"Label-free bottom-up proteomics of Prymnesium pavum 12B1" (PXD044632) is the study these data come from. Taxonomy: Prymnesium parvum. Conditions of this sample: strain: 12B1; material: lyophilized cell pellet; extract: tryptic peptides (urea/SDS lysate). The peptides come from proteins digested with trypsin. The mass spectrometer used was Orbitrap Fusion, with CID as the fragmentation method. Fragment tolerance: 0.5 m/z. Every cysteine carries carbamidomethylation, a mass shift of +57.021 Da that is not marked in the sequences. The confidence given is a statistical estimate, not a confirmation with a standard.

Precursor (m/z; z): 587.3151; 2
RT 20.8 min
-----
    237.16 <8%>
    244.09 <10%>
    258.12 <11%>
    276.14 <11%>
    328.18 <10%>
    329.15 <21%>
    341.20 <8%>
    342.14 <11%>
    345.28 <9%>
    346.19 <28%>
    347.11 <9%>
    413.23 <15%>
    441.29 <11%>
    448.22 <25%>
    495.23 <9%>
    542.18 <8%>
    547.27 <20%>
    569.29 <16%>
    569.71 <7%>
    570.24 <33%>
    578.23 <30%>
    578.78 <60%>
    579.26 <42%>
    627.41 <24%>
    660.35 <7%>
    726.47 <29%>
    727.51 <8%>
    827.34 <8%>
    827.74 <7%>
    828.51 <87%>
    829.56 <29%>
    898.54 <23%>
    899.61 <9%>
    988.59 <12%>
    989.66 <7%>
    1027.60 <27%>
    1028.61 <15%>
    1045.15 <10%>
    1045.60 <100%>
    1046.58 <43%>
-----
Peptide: KGCPAIVTAEK
Match probability: 0.99
Molecular formula: C50H88N14O16S | Theoretical neutral mass: 1172.6223 Da | Matched intensity: 77% | Bonds covered: 9 of 10 | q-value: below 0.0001 | Measured neutral mass: 1172.616 Da | Order not fixed by the main ion series: P4-A5
Annotation: [(258.12, "y2-H2O or b5++"), (276.14, "y2"), (328.18, "b3-H2O"), (329.15, "b3-NH3"), (346.19, "b3"), (448.22, "y4"), (547.27, "y5"), (578.78, "precursor-H2O++"), (579.26, "precursor-NH3++"), (627.41, "b6"), (660.35, "y6"), (726.47, "b7"), (727.51, "b7 M+1"), (827.34, "b8"), (828.51, "y8"), (829.56, "y8 M+1"), (898.54, "b9"), (899.61, "b9 M+1"), (988.59, "y9"), (989.66, "y9 M+1"), (1027.60, "b10"), (1028.61, "b10 M+1"), (1045.60, "y10"), (1046.58, "y10 M+1")]